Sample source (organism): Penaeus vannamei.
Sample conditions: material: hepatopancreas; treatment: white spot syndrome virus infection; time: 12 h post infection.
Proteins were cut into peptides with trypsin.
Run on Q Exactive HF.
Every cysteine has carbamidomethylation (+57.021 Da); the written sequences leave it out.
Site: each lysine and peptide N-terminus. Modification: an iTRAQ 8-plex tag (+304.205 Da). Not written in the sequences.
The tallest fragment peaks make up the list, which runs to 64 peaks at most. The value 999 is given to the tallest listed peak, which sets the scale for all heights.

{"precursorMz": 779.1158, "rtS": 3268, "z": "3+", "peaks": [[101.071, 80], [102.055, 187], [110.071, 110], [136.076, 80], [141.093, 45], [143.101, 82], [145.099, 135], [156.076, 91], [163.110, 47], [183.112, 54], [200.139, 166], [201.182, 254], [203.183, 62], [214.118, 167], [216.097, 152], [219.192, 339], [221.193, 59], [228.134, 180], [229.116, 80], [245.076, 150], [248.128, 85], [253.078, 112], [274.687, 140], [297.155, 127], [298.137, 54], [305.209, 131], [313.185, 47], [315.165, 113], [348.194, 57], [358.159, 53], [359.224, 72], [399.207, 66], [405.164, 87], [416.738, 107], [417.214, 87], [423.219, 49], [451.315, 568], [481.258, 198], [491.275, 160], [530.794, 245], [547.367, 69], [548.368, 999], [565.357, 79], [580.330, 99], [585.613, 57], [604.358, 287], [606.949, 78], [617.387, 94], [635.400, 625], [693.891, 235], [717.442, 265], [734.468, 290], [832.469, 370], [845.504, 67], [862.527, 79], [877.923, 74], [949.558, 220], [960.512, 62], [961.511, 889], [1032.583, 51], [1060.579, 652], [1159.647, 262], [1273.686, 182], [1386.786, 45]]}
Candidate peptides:
* GEILDEVVNLSQVSPK [99%]
Formula: C89[13C]14H175N25[15N]2O33
Share of listed intensity explained: 71%
Bond coverage: 14 of 15
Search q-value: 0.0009
From protein: PXA domain-containing protein (C7M84_019069, A0A3R7NP66)
Protein's organism: Penaeus vannamei
Order taken from the database: G1-E2
Matched peaks: [(451.32, "y1"), (548.37, "y2"), (274.69, "y2^2"), (635.40, "y3"), (734.47, "y4"), (862.53, "y5"), (949.56, "y6"), (491.28, "b2"), (604.36, "b3"), (717.44, "b4"), (832.47, "b5"), (961.51, "b6"), (1060.58, "b7"), (1159.65, "b8"), (1273.69, "b9"), (617.39, "y3-H2O"), (359.22, "y4-NH3^2"), (845.50, "y5-NH3"), (580.33, "y8-NH3^2"), (1032.58, "a7"), (200.14, "int. NL-CO"), (214.12, "int. VN"), (216.10, "int. SQ"), (228.13, "int. NL"), (229.12, "int. LD"), (245.08, "int. DE"), (297.16, "int. NLS-H2O"), (313.19, "int. VVN"), (315.17, "int. NLS"), (358.16, "int. LDE"), (101.07, "Imm-Q"), (102.06, "Imm-E"), (305.21, "cleaved tag")]